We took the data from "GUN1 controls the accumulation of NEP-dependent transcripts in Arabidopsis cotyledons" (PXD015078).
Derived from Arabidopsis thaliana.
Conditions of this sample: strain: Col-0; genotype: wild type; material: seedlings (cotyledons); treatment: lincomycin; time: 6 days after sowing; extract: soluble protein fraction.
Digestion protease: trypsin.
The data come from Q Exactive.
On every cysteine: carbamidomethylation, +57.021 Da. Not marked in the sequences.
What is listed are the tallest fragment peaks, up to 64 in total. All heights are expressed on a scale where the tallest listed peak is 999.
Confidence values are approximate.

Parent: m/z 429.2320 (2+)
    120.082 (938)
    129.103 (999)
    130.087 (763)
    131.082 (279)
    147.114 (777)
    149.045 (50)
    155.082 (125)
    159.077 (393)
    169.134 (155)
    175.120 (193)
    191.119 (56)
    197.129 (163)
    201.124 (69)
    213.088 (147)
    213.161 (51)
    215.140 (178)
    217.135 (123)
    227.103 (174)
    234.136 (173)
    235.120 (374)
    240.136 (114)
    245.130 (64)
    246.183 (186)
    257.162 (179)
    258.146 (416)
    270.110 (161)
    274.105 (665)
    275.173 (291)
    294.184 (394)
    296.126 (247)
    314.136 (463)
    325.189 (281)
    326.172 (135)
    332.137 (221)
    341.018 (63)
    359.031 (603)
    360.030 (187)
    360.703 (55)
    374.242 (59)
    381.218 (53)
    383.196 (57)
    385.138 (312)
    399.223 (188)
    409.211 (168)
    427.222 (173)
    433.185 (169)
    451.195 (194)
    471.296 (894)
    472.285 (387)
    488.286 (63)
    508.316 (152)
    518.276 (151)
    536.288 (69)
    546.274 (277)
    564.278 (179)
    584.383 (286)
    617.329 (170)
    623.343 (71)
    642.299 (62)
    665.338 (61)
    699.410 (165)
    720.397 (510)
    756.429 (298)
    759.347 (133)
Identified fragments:
y1 +K	147.114
y2 +F	294.184
y4 +TI	508.316
y5 +D	623.343
y6 +P	720.397
y6++	360.703
b2 +HP	235.120
b4 +DT	451.195
b5 +I	564.278
y1-H2O	129.103
y1-NH3	130.087
b3-H2O	332.137
b4-H2O	433.185
b5-H2O	546.274
a5	536.288
internal PDT-H2O	296.126
internal PDT	314.136
internal PDTI	427.222
imm F	120.082
Putative IDs: {"HPDTIFK": "very strong"}
PTMs: none; Elemental formula: C40H60N10O11; Intensity explained: 43%; Backbone bonds with an ion: 6 of 6; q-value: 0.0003; Observed mass: 856.449 Da